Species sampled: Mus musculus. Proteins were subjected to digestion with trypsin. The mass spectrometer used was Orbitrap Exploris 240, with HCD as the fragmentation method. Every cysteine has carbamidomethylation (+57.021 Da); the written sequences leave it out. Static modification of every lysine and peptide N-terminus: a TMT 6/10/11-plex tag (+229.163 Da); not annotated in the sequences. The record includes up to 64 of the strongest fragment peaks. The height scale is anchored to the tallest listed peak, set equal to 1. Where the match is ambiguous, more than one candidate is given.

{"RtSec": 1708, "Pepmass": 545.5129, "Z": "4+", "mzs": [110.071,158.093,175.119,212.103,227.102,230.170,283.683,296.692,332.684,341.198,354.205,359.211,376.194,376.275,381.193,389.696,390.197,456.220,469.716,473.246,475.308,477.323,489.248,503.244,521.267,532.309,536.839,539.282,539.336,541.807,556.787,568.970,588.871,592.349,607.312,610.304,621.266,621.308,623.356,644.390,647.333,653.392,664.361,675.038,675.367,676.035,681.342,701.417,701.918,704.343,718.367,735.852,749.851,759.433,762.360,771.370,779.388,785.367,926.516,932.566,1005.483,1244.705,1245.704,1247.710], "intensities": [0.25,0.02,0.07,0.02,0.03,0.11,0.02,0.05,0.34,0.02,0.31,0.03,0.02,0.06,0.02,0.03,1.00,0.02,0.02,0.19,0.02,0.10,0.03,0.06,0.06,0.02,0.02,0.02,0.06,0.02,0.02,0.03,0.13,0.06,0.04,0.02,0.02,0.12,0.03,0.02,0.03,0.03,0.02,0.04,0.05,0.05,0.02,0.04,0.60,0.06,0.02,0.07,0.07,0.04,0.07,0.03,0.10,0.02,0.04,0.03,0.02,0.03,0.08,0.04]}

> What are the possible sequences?
EWRPQDAEPCAHPNSR
Estimated confidence: 0.99
Not ruled out: none

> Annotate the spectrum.
Imm-H 110.071
y1-NH3 158.093
y1 175.119
intact tag 230.170
b1 359.211
y3 376.194
y4-NH3 456.220
y8²⁺ 469.716
y4 473.246
b6²⁺ 521.267
b7²⁺ 556.787
y5 610.304
b8²⁺ 621.308
y6 681.342
b10²⁺ 749.851
b11²⁺ 785.367
Probably co-isolated: RYDDPEVQKDTK/4 at m/z 546.06, with y1 376.275, y2 477.323, y3 592.349, b3 664.361, b4 779.388, b6 1005.483